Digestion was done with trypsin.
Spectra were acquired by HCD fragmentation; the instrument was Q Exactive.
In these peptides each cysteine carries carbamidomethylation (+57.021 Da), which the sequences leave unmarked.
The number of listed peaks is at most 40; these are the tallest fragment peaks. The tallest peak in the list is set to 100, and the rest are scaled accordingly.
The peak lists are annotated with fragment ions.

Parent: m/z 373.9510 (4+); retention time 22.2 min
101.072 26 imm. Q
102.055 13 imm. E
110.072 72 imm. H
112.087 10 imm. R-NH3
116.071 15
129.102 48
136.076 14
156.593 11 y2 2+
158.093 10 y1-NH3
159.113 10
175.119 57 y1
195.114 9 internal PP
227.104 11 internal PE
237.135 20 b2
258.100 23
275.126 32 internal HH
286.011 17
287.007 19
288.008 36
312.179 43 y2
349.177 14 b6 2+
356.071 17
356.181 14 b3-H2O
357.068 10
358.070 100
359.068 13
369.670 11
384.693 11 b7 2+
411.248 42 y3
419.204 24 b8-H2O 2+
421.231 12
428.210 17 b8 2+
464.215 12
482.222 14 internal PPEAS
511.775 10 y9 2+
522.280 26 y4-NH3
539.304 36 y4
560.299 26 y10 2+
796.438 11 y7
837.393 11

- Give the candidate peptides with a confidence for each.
  VHHPPEASVQVHR
Confidence: firm

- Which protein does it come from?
  Latent-transforming growth factor beta-binding protein 3 (LTBP3, Q9NS15), residues 232 to 244.

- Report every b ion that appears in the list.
  b2, b6, b7 and b8.

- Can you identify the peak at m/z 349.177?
  That's b6 2+ at m/z 349.177, in other words the first 6 residues (VHHPPE), charge 2+.

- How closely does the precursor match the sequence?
  With a calculated m/z of 373.9496, the error comes to +3.6 ppm.